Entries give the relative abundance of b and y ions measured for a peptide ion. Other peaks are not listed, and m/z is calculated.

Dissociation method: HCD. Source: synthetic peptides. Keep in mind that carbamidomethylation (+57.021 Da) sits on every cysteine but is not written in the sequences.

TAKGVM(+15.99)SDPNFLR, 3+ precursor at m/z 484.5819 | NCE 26
    '173.092','10' b2
    '175.119','4' y1
    '288.203','3' y2
    '302.660','11' b6^2+
    '323.687','38' y5^2+
    '346.176','2' b7^2+
    '358.208','1' b4
    '381.201','1' y6^2+
    '403.689','11' b8^2+
    '435.271','10' y3
    '457.277','10' b5
    '549.314','14' y4
    '604.312','6' b6
    '640.327','6' y11^2+
    '646.367','100' y5
    '675.845','3' y12^2+
    '691.344','3' b7
    '761.394','3' y6
    '806.371','15' b8
    '848.426','7' y7

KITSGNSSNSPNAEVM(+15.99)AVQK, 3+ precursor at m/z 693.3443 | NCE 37
    '147.113','54' y1
    '242.186','24' b2
    '275.171','84' y2
    '343.234','34' b3
    '344.685','10' b7^2+
    '346.194','6' y6^2+
    '374.240','50' y3
    '430.266','16' b4
    '445.277','76' y4
    '487.287','16' b5
    '488.738','24' b10^2+
    '551.782','48' y10^2+
    '592.312','100' y5
    '594.286','14' b12^2+
    '595.298','10' y11^2+
    '601.330','36' b6
    '688.362','30' b7
    '691.381','100' y6
    '775.394','38' b8
    '820.423','84' y7
    '889.437','82' b9
    '891.460','80' y8
    '976.469','68' b10
    '1005.503','54' y9
    '1102.556','42' y10
    '1187.565','10' b12

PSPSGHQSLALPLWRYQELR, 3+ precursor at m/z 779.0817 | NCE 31
    '175.119','34' y1
    '185.092','34' b2
    '288.203','62' y2
    '563.257','14' b6
    '630.846','10' y9^2+
    '691.316','10' b7
    '708.367','7' y5
    '722.907','31' y11^2+
    '822.965','97' y13^2+
    '886.994','100' y14^2+
    '891.432','10' b9
    '955.523','45' y15^2+
    '962.469','10' b10
    '984.034','38' y16^2+
    '1024.521','21' b18^2+
    '1027.550','41' y17^2+
    '1075.553','7' b11
    '1076.077','72' y18^2+
    '1119.593','28' y19^2+

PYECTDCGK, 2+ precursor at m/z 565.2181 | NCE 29
    '147.113','13' y1
    '204.134','13' y2
    '261.123','51' b2
    '364.165','21' y3
    '390.166','17' b3
    '516.692','11' y8^2+
    '580.240','22' y5
    '740.270','41' y6
    '869.313','100' y7
    '1032.376','81' y8

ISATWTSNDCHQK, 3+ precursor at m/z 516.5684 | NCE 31
    '147.113','21' y1
    '201.123','44' b2
    '272.160','2' b3
    '275.171','12' y2
    '286.634','2' y4^2+
    '401.169','3' y6^2+
    '412.230','11' y3
    '444.685','8' y7^2+
    '495.209','25' y8^2+
    '572.261','21' y4
    '588.249','50' y9^2+
    '638.772','49' y10^2+
    '660.335','7' b6
    '674.291','33' y11^2+
    '687.288','18' y5
    '717.807','67' y12^2+
    '801.331','21' y6
    '888.363','75' y7
    '989.411','100' y8
    '1175.490','19' y9
    '1276.537','3' y10